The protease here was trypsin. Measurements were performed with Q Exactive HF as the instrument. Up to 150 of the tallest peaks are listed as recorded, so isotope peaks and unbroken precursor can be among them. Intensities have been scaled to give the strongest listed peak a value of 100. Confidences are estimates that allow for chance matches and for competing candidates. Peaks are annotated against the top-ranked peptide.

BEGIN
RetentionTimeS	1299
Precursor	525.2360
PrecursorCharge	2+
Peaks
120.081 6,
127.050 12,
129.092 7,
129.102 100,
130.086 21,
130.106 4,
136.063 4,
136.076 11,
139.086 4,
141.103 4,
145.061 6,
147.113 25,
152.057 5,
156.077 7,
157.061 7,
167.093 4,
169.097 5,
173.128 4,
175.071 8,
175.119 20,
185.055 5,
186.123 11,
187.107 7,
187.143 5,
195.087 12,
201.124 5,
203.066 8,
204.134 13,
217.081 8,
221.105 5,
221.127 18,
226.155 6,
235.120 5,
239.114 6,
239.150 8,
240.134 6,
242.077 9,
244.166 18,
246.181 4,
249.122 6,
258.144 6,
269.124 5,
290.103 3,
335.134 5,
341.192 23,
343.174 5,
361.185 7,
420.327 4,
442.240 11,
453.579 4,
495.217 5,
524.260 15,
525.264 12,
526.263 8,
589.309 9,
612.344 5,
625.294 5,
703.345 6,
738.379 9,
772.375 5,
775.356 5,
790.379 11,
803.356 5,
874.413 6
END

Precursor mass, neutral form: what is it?
1048.457 Da, obtained as 2 × (m/z − 1.00728).

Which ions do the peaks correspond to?
Imm-F (120.081), b2-H2O (127.050), y1-H2O (129.102), y1-NH3 (130.086), y1-H2O 13C (130.106), b2 (145.061), y1 (147.113), y2-H2O (186.123), y2-NH3 (187.107), y2 (204.134), b3-H2O (242.077), y3 (341.192), y6-H2O 2+ (343.174), y4 (442.240), y5 (589.309), y6 (703.345), y7-H2O (772.375), y7 (790.379)

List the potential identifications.
GSDSNFTHGK
Certainty: confident, 99%
Other candidates: none in contention

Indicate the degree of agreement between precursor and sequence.
theoretical_mz=525.2360; error=+0.1 ppm.